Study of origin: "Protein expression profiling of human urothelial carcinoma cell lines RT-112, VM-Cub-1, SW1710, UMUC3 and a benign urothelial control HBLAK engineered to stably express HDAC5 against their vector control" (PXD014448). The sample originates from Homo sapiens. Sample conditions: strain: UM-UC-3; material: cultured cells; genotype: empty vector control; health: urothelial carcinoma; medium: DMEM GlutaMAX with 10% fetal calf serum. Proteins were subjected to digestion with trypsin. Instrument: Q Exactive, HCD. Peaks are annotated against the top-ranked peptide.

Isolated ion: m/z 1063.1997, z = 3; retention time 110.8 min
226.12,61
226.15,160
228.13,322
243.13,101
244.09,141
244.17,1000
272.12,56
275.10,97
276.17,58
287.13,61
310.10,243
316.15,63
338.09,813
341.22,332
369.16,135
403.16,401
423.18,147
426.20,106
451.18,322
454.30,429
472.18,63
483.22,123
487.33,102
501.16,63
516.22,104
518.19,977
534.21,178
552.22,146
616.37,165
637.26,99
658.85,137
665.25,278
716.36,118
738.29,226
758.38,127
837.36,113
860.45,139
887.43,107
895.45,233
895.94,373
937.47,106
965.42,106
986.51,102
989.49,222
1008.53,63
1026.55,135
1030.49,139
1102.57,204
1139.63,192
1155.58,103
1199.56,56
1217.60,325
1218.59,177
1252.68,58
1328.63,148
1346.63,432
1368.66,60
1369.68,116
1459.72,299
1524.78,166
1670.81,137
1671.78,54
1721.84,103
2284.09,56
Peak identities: 226.15 y2-H2O | 244.17 y2 | 310.10 a3 | 338.09 b3 | 423.18 a4 | 451.18 b4 | 454.30 y4 | 534.21 b5-H2O | 552.22 b5 | 738.29 b7 | 837.36 b8 | 965.42 b9
Best candidate: C(pyrocam)GHLTADVQVFPRPEPFVVDEEIDPIPK
Certainty: 40%
Could also be: -
Neutral mass: 3186.577 Da